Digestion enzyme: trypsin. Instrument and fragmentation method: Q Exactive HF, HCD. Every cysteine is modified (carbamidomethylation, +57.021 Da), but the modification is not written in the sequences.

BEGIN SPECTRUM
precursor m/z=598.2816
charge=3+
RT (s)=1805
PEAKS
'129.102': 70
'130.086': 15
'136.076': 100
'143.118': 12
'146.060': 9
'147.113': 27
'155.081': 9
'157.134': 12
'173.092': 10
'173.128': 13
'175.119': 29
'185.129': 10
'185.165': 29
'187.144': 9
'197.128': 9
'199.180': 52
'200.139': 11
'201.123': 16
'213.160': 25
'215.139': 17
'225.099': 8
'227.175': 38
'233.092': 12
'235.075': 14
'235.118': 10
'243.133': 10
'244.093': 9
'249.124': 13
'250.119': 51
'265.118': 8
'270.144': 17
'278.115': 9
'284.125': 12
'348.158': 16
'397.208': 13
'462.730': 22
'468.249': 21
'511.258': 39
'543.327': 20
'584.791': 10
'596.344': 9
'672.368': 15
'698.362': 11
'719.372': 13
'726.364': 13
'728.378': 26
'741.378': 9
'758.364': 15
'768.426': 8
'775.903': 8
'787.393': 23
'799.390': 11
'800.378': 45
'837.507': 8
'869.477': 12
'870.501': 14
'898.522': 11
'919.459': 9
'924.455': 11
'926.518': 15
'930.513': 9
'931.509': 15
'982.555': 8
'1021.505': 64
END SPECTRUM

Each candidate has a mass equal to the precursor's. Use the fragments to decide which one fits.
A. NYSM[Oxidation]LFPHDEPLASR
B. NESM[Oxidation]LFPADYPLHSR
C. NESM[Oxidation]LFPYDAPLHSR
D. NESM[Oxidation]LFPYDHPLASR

A - NYSM[Oxidation]LFPHDEPLASR. Count of matched b and y ions: 11 for A, 2 for B, 2 for C and 3 for D.

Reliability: 0.99
Peak labels: 175.119 y1 | 543.327 y5 | 672.368 y6 | 787.393 y7 | 924.455 y8 | 462.730 y8²⁺ | 1021.505 y9 | 511.258 y9²⁺ | 584.791 y10²⁺ | 758.364 y13²⁺ | 278.115 b2 | 726.364 y13-CH4SO²⁺ | 250.119 a2 | 348.158 internal SM[Oxidation]L | 136.076 Y immonium